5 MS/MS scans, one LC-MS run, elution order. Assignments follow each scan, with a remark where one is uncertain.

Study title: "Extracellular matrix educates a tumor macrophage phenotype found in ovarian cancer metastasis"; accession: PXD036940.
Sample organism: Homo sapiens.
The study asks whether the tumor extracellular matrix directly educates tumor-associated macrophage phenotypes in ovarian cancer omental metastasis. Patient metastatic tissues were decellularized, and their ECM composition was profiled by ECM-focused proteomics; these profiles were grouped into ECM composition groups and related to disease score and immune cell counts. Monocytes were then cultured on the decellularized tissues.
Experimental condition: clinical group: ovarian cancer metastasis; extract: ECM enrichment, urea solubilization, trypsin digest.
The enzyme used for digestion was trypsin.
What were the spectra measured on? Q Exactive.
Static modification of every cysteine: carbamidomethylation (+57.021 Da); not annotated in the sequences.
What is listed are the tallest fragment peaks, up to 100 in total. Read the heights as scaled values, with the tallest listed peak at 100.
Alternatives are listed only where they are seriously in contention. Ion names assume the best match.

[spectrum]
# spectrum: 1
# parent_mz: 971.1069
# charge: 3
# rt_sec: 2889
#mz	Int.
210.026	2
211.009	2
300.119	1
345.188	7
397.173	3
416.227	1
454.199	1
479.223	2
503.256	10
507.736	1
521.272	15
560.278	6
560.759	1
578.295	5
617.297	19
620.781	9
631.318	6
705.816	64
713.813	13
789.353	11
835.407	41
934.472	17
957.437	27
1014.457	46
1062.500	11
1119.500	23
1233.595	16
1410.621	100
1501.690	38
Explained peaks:
y3+ +P(+15.99)GR	345.188
y5+ +GT	503.256
y8+ +GND	789.353
y10+ +PA	957.437
y10++	479.223
y11+ +G	1014.457
y11++	507.736
y13++ +PE	620.781
y15+ +P(+15.99)G	1410.621
y15++	705.816
b6+	521.272
b7+ +G	578.295
b12+	1062.500
b13+ +G	1119.500
b17+	1501.690
b7-H2O+	560.278
int GEP(+15.99)	300.119
int EP(+15.99)GP	397.173
Possible peptides:
1. GPP(+15.99)GPVGP(+15.99)P(+15.99)GSNGPVGEP(+15.99)GPEGPAGNDGTP(+15.99)GR (confidence 35%)
Observed mass: 2910.299 Da

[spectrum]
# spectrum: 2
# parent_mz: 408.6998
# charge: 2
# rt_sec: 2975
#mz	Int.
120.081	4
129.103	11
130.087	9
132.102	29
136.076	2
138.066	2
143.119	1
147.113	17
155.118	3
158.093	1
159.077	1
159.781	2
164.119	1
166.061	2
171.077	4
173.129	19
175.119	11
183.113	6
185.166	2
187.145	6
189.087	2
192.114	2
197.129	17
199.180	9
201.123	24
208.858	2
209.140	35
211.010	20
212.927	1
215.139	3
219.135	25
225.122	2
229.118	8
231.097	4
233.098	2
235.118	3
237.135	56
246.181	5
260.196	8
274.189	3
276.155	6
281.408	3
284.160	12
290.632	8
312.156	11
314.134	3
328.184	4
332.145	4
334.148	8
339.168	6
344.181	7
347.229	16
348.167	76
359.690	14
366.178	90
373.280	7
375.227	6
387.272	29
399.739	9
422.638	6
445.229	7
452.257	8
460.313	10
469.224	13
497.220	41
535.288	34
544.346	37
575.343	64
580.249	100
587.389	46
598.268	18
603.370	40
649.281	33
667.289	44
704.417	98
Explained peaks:
y1+ +L	132.102
y2+ +S	219.135
b2+ +HV	237.135
b3+ +E	366.178
b4+ +M	497.220
b5+ +T	598.268
y2-H2O+	201.123
b3-H2O+	348.167
b5-H2O++	290.632
b6-H2O+	667.289
b6-H2O++	334.148
a2+	209.140
a4+	469.224
int TS-H2O	171.077
int TS	189.087
int VE	229.118
int MT	233.098
Possible peptides:
1. HVEMTSL (confidence 95%)
Mods: none
Elemental formula: C34H57N9O12S
Observed mass: 815.385 Da

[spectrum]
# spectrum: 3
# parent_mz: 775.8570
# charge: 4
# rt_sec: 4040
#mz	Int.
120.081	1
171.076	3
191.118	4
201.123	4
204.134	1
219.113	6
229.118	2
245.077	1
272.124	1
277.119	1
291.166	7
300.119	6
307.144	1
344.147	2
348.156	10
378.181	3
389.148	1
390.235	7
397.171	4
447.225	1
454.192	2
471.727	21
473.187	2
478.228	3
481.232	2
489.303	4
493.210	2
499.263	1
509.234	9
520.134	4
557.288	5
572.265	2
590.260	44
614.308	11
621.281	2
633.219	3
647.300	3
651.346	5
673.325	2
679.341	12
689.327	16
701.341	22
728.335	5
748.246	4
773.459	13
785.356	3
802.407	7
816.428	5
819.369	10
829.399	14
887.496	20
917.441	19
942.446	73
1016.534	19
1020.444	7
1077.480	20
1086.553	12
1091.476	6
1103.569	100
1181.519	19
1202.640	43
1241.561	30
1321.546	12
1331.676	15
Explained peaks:
y5+	557.288
y6+ +G	614.308
y7+ +S	701.341
y9+ +GA	829.399
y10+ +P(+15.99)	942.446
y10++	471.727
y13+ +P(+15.99)GE	1241.561
y13++	621.281
y17++	819.369
b8+	679.341
y8-NH3++	378.181
a8+	651.346
int P(+15.99)GE	300.119
int PP(+15.99)GE	397.171
int P(+15.99)GP(+15.99)PGA	509.234
imm F	120.081
Possible peptides:
1. GLP(+15.99)GP(+15.99)PGAP(+15.99)GPQGFQGPP(+15.99)GEP(+15.99)GEP(+15.99)GASGPMGPR (confidence 20%)
2. GLP(+15.99)GPP(+15.99)GAP(+15.99)GPQGFQGP(+15.99)PGEP(+15.99)GEP(+15.99)GASGPMGPR (confidence 20%)
Observed mass: 3099.399 Da

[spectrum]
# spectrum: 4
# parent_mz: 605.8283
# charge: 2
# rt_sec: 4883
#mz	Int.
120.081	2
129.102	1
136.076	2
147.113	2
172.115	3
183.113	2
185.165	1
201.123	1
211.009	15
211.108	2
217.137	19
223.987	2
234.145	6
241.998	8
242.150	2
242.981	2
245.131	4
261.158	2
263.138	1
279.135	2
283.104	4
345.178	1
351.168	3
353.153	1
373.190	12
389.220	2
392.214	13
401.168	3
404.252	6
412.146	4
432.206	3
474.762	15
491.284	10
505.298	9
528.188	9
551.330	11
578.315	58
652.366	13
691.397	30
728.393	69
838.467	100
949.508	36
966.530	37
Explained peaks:
y1+ +K	147.113
y2+ +S	234.145
y4+ +GL	404.252
y5+ +S	491.284
y6+ +S	578.315
y7+ +I	691.397
y8+ +F	838.467
y9+ +Q	966.530
b2+ +ML	245.131
b3+ +Q	373.190
y1-H2O+	129.102
y9-NH3+	949.508
y9-H2O++	474.762
a2+	217.137
int IS-H2O	183.113
int IS	201.123
int LQ	242.150
int FI	261.158
int ISSG	345.178
int LQF	389.220
imm F	120.081
Possible peptides:
1. MLQFISSGLSK (confidence 99%)
Mods: none
Elemental formula: C54H91N13O16S
Observed mass: 1209.642 Da

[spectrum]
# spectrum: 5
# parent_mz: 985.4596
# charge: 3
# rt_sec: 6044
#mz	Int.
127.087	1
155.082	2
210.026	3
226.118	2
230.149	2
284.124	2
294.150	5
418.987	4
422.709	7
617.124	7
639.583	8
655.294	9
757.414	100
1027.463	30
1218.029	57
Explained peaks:
b2+ +GP	155.082
b3+ +E	284.124
b11+	1027.463
b14++ +QGP	655.294
a2+	127.087
Possible peptides:
1. GPEGPQGPP(+15.99)GHQGPP(+15.99)GPDECEILDIIMK (confidence 20%)
2. GPEGPQGPP(+15.99)GHQGPPGPDECEILDIIM(+15.99)K (confidence 10%)
Observed mass: 2953.357 Da